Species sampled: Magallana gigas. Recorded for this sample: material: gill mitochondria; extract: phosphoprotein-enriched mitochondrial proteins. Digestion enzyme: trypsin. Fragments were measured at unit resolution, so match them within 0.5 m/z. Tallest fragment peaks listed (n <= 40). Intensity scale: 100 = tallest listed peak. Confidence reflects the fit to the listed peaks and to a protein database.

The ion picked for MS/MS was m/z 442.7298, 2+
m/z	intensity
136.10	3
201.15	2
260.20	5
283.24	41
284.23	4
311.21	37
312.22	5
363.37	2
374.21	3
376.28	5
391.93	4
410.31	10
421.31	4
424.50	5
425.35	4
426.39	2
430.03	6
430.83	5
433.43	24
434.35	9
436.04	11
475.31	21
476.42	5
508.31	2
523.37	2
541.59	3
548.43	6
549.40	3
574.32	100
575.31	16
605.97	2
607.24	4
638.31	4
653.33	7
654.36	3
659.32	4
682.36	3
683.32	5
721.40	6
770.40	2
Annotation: 283.24 a2 | 311.21 b2 | 376.28 y3 | 410.31 b3 | 475.31 y4 | 476.42 y4 isotope | 574.32 y5 | 575.31 y5 isotope
Possible peptides:
- YFVVNDK (confidence 0.98)
Modified residues: none
Cleavages seen: 3 of 6